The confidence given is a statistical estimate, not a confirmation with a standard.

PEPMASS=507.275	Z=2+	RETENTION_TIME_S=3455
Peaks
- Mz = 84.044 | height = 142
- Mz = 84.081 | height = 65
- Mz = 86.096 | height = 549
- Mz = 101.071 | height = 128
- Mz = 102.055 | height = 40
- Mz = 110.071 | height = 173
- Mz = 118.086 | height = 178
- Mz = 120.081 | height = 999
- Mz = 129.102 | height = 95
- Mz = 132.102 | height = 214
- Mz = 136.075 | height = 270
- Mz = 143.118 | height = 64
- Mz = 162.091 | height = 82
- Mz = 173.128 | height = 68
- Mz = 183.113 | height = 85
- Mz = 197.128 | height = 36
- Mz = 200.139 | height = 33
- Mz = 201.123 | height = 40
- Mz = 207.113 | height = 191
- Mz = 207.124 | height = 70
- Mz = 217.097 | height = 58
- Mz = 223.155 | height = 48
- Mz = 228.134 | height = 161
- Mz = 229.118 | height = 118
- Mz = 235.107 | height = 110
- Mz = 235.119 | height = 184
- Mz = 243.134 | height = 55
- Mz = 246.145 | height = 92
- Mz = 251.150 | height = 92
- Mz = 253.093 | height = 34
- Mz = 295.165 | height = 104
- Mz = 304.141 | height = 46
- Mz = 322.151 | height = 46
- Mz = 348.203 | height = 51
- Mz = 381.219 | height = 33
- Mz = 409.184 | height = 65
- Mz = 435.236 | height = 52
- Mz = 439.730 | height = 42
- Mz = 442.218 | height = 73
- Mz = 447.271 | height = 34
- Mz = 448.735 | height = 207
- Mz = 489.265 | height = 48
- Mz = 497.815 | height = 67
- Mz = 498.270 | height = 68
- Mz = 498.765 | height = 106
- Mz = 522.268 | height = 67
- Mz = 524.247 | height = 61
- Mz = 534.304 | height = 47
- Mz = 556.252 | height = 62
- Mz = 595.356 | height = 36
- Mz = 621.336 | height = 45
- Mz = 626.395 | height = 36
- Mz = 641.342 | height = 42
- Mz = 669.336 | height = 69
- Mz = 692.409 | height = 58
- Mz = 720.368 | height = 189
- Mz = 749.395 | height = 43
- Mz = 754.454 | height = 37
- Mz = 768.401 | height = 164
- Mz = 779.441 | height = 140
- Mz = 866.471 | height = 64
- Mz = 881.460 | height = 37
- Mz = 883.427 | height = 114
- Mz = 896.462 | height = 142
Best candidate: FSSPHLVQV [0.99]
Theoretical neutral mass: 1012.5342 Da; Share of listed intensity explained: 69%; Backbone bonds with an ion: 8 of 8
Fragment matches: 84.044 (immonium Q-NH3); 86.096 (immonium L/I); 101.071 (immonium Q); 110.071 (immonium H); 118.086 (y1); 120.081 (immonium F); 207.113 (a2); 207.124 (PH-CO internal); 217.097 (b2-H2O); 223.155 (HL-CO internal); 228.134 (y2-H2O); 229.118 (y2-NH3); 235.107 (b2); 235.119 (PH internal); 246.145 (y2); 251.150 (HL internal); 304.141 (SPH-H2O internal); 322.151 (SPH internal); 348.203 (PHL internal); 381.219 (y7-H2O^2); 409.184 (SSPH internal); 435.236 (SPHL internal); 439.730 (b8-H2O^2); 447.271 (PHLV internal); 448.735 (b8^2); 498.270 (p-H2O^2); 498.765 (p-NH3^2); 556.252 (b5); 595.356 (y5); 641.342 (a6); 669.336 (b6); 692.409 (y6); 768.401 (b7); 779.441 (y7); 866.471 (y8); 896.462 (b8)

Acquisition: The sample was prepared from Homo sapiens. The sample: run type: fraction series; strain: SK-N-MC expressing HLA-A*02:01; material: cells; health: Ewing sarcoma; treatment: interferon gamma; dose: 100 IU/mL; time: 24 h; extract: HLA class I peptides (bb7.2 immunoprecipitation); fraction: 10. Note that the peptides were measured with no protease digestion. Spectra were acquired by HCD fragmentation; the instrument was Orbitrap Fusion.